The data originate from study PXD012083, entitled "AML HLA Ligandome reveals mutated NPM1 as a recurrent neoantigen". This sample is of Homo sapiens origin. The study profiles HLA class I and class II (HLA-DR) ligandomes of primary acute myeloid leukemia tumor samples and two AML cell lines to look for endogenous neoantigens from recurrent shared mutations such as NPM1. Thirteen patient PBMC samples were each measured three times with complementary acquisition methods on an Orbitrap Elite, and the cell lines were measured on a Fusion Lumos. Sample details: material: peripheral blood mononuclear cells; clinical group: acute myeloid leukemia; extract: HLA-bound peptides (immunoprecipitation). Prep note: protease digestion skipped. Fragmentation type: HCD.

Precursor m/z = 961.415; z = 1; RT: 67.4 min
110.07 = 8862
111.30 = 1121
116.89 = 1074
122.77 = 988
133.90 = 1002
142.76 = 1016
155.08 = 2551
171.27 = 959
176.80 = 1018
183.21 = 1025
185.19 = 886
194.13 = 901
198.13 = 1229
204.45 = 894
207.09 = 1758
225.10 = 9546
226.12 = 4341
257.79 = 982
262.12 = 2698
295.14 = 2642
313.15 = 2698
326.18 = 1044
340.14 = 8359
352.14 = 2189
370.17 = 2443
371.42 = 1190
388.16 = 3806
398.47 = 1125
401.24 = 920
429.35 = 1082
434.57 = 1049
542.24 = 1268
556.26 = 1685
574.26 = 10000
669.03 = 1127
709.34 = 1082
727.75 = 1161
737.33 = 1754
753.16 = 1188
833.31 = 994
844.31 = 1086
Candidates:
1) HSYPGASGW | very strong
Calculated mass: 960.4090 Da; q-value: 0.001; Species: Homo sapiens; Precursor neutral mass: 960.408 Da; Order taken from the database: H1-S2, P4-G5, A6-S7, G8-W9
Assignments: H immonium 110.07, PG internal 155.08, b2 225.10, PGA internal 226.12, y2 262.12, PGAS internal 313.15, PGASG internal 370.17, b3 388.16, b5 542.24, y6-H2O 556.26, y6 574.26, y7 737.33